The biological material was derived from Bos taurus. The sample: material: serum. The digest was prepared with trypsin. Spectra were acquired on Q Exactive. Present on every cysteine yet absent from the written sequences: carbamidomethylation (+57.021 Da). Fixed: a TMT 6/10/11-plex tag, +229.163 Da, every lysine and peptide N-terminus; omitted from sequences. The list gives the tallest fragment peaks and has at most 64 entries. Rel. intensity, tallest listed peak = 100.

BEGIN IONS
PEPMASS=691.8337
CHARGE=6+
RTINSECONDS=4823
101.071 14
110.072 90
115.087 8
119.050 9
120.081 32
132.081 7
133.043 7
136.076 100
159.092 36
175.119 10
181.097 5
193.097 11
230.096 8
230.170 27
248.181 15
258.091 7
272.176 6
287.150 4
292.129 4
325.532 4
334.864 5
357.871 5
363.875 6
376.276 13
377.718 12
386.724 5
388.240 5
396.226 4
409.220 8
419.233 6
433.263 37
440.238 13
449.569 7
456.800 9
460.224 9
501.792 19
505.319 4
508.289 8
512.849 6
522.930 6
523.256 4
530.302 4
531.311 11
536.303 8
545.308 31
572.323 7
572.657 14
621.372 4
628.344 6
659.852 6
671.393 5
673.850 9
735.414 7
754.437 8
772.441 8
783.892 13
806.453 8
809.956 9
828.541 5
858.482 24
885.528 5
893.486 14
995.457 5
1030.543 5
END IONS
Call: YKDHSPCYGYQWLSEEHQDAYHSANLVFSR (0.99)
Mods: only the fixed ones
Elemental formula: C181[13C]8H267N47[15N]2O55S
Mass error: +1.3 ppm
Share of listed intensity explained: 67%
Cleavages seen: 15 of 29
Source protein: Alpha-2-macroglobulin (A2M, Q7SIH1)
Measured neutral mass: 4144.959 Da
Peak identities: immonium Q (101.071); immonium H (110.072); immonium F (120.081); immonium C(cam) (133.043); immonium Y (136.076); immonium W (159.092); y1 (175.119); int PC-CO (230.096); whole tag (230.170); int PC (258.091); int YQ (292.129); b4 3+ (334.864); b5 3+ (363.875); b6 3+ (396.226); y3 (409.220); b3 2+ (433.263); b7 3+ (449.569); b4 2+ (501.792); y4 (508.289); b9 3+ (522.930); b5-H2O 2+ (536.303); b5 2+ (545.308); y5 (621.372); b7 2+ (673.850); y6 (735.414); b9 2+ (783.892); y7 (806.453); y8 (893.486); y17 2+ (995.457); y9 (1030.543)